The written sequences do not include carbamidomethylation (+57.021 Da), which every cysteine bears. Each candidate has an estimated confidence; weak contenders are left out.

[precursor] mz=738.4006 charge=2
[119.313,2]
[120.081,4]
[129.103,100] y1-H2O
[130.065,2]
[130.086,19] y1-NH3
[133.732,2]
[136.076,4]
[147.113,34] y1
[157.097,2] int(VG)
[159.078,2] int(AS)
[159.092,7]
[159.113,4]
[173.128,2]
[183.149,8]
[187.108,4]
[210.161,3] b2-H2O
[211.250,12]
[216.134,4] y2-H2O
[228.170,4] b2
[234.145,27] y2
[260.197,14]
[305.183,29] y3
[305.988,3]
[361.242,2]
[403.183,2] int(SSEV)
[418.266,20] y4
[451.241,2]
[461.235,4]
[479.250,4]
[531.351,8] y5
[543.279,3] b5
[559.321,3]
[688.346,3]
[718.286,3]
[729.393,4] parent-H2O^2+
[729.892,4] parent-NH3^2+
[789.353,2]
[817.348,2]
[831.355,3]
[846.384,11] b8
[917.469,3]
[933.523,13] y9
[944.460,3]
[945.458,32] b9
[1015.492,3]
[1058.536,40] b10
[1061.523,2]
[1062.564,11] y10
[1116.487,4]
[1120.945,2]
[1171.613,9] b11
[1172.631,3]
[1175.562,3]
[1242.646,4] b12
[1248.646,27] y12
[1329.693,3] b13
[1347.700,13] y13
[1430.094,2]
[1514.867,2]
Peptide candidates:
  KVGEESSEVIIASK - firm, 99%
Molecular formula: C63H110N16O24; Precursor mass error: -0.8 ppm; Share of listed intensity explained: 78%; Cleavages seen: 10 of 13; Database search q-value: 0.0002; From protein: Histidine biosynthesis bifunctional protein HisIE (hisI, Q18C73); Position in protein: 168-181; Residues whose order the peaks leave open: G3-E4, S6-E8

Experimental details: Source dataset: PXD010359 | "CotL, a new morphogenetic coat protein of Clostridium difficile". Sample species: Clostridioides difficile 630. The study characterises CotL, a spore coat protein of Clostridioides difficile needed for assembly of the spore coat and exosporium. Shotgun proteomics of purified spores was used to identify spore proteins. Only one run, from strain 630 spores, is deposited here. The sample: strain: 630; material: spores; extract: total spore proteins, urea 8 M. The protein sample was treated with trypsin for digestion. The fragmentation method was HCD, and the measurements were made on Q Exactive HF.